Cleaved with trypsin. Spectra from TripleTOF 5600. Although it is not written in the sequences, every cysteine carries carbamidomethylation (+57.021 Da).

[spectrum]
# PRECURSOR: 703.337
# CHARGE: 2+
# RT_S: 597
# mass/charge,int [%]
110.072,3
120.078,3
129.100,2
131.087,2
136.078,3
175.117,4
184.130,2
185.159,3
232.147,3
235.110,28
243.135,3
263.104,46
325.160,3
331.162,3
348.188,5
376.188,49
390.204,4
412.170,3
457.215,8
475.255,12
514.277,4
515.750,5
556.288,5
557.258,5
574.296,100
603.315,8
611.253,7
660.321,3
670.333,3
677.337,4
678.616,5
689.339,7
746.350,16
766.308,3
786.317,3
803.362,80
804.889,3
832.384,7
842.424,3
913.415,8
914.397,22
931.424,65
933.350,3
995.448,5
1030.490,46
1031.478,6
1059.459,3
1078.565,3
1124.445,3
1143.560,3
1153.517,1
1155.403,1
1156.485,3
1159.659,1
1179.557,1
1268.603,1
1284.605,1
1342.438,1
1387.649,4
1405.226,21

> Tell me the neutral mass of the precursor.
1404.659 Da, found by subtracting 1.00728 from the m/z and multiplying the difference by 2.

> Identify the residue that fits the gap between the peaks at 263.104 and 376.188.
The residue matching the gap of 113.084 is leucine or isoleucine (L/I), residue mass 113.084.

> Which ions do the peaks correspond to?
y1 at 175.12 | y4 at 390.20 | y6 at 574.30 | y8 at 746.35 | y9 at 803.36 | y10 at 931.42 | y11 at 1030.49 | y11(2+) at 515.75 | y12 at 1143.56 | b2 at 263.10 | b3 at 376.19 | b4 at 475.26 | b5 at 603.32 | b8 at 832.38 | y6-H2O at 556.29 | y10-H2O at 913.42 | y10-NH3 at 914.40 | y10-H2O(2+) at 457.22 | a2 at 235.11 | a3 at 348.19 | imm F at 120.08

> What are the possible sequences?
#1 DFIVQGGDPSGTGR (high, 99%)

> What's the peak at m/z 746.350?
Peak m/z 746.350 -> y8: the last 8 residues (GDPSGTGR), charge 1+.

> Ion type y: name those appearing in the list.
y1, y4, y6, y8, y9, y10, y11 and y12.